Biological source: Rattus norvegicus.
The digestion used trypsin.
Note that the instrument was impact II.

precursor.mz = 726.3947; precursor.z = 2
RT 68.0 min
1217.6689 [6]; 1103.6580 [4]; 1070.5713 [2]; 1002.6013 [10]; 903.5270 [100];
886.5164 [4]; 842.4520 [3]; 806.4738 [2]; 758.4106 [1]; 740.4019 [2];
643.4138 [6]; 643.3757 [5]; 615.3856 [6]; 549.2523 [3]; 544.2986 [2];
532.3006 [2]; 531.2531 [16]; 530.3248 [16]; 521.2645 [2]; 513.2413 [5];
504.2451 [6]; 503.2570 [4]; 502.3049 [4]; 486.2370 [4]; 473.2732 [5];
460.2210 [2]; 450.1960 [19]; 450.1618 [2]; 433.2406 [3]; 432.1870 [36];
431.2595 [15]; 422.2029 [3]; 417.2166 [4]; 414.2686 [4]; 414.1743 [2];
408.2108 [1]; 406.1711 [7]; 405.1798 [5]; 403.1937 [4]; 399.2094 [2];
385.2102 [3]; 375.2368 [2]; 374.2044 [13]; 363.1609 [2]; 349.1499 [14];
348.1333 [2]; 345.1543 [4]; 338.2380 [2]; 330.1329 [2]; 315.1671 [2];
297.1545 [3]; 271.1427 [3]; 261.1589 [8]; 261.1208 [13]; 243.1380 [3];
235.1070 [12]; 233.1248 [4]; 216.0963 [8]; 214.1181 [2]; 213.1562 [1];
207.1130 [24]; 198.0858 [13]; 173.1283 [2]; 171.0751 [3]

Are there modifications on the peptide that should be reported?
Negative.

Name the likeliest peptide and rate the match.
SFNTVPYIVGINK
Probability correct: 99%

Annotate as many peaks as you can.
261.1589 y2 | 431.2595 y4 | 530.3248 y5 | 643.4138 y6 | 806.4738 y7 | 903.5270 y8 | 1002.6013 y9 | 1103.6580 y10 | 1217.6689 y11 | 235.1070 b2 | 349.1499 b3 | 450.1960 b4 | 886.5164 y8-NH3 | 432.1870 b4-H2O | 531.2531 b5-H2O | 207.1130 a2 | 422.2029 a4 | 198.0858 int. NT-H2O | 216.0963 int. NT | 261.1208 int. PY | 297.1545 int. NTV-H2O | 315.1671 int. NTV | 374.2044 int. PYI | 433.2406 int. YIVG | 473.2732 int. VPYI | 643.3757 int. PYIVGI